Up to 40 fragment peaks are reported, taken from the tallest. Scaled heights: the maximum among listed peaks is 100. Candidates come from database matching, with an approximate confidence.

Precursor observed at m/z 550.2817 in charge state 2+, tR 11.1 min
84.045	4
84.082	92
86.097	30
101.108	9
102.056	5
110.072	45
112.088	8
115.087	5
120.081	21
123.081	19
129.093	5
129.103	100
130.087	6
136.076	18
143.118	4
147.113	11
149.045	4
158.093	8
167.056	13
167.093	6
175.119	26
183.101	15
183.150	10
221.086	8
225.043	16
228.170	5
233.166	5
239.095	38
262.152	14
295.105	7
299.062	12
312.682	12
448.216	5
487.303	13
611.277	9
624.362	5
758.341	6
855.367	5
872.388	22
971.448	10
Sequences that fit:
1. KVNFYGESR (confidence 99%)
Modified residues: none; Chemical formula: C49H74N14O15; Explained intensity: 41%; Cleavages seen: 7 of 8; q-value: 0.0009; Taxon: Nitrospira moscoviensis; Observed mass: 1098.549 Da; Order not fixed by the main ion series: G6-E7
Assignments:
y1 +R	175.119
y2 +S	262.152
y4 +GE	448.216
y5 +Y	611.277
y6 +F	758.341
y7 +N	872.388
y8 +V	971.448
b2 +KV	228.170
y1-NH3	158.093
y7-NH3	855.367
a1	101.108
imm(E-H2O)	84.045
imm(K-NH3)	84.082
imm(E)	102.056
imm(R-NH3)	112.088
imm(F)	120.081
imm(Y)	136.076

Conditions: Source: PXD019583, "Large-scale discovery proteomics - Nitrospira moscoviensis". The sample is from Nitrospira moscoviensis. Recorded for this sample: strain: M-1; genome: NZ_CP011801.1; material: cells; medium: NOB mineral salts medium with nitrite; setting: membrane bioreactor, steady state; extract: membrane protein fraction (DDM solubilised). Proteins were digested with trypsin. What were the spectra measured on? Q Exactive.